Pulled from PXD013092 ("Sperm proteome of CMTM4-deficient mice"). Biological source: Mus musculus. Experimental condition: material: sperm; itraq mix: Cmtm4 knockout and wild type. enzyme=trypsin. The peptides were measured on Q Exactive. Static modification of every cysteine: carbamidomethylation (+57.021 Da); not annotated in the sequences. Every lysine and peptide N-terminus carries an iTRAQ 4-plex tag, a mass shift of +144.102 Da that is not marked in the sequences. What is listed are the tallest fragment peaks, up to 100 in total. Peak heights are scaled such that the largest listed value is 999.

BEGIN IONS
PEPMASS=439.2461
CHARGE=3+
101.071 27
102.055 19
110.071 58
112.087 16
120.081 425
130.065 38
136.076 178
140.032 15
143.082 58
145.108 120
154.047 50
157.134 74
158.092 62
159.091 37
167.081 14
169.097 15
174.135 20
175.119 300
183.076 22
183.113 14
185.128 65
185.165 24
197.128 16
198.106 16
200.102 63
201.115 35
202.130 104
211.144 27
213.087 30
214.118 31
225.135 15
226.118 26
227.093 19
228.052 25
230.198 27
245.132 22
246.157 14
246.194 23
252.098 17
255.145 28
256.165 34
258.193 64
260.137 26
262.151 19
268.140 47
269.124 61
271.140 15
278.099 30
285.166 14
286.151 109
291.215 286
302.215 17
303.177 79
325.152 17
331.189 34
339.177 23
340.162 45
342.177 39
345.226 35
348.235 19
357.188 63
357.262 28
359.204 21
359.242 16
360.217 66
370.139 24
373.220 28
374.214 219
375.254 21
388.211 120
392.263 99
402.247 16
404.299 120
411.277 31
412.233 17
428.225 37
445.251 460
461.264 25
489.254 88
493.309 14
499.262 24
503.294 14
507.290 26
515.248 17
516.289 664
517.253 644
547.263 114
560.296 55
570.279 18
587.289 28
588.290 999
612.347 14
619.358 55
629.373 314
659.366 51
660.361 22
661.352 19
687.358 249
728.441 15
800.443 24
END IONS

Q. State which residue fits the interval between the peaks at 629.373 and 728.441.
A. The gap comes to 99.068. The residue that fits is valine (V), residue mass 99.068.

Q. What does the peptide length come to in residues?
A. Residue count: 11.

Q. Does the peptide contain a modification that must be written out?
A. Negative.

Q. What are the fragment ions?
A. y1 +R (175.119); y2 +Q (303.177); y3 +A (374.214); y4 +A (445.251); y5 +A (516.289); y6 +L (629.373); y7 +V (728.441); b1 +G (202.130); b2 +W (388.211); b3 +E (517.253); b4 +A (588.290); b5 +V (687.358); b6 +L (800.443); y1-NH3 (158.092); y2-H2O (285.166); y2-NH3 (286.151); y3-NH3 (357.188); y4-NH3 (428.225); y5-NH3 (499.262); y6-NH3 (612.347); b4-H2O (570.279); a1 (174.135); a2 (360.217); a3 (489.254); a4 (560.296); a5 (659.366); internal-AA (143.082); internal-LA-CO (157.134); internal-LA (185.128); internal-AQ (200.102); internal-AAA (214.118); internal-LAA (256.165); internal-AAQ (271.140); internal-AAAQ (342.177); imm(Q) (101.071); imm(E) (102.055); imm(R-NH3) (112.087); imm(W) (159.091); intact tag (145.108)

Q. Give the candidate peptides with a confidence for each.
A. {"GWEAVLAAAQR": "almost certain, 99%"}

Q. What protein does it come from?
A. Reticulophagy regulator 2 (Retreg2, Q6NS82), residues 57 to 67.